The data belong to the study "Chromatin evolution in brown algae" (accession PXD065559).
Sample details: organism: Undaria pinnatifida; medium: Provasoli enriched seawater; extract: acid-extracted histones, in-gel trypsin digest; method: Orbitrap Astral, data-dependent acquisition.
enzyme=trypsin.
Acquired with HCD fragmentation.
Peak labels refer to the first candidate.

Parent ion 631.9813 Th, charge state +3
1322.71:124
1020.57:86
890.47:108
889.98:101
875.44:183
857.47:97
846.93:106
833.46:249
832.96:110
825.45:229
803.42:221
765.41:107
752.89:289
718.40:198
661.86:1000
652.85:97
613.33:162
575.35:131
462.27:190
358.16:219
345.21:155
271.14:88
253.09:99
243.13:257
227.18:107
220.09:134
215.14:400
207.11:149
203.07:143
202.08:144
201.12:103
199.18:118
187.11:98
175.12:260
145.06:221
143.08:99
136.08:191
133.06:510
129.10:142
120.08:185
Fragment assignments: 175.12 y1 +R, 462.27 y4 +TSV, 575.35 y5 +I, 752.89 y13++, 803.42 y14++ +T, 846.93 y15++ +S, 875.44 y16++ +G, 145.06 b2 +SG, 202.08 b3 +G, 120.08 immonium F
Interpretation: SGGSTGERPFS(+27.99)DIITSVR (outside chance)
Observed mass: 1892.922 Da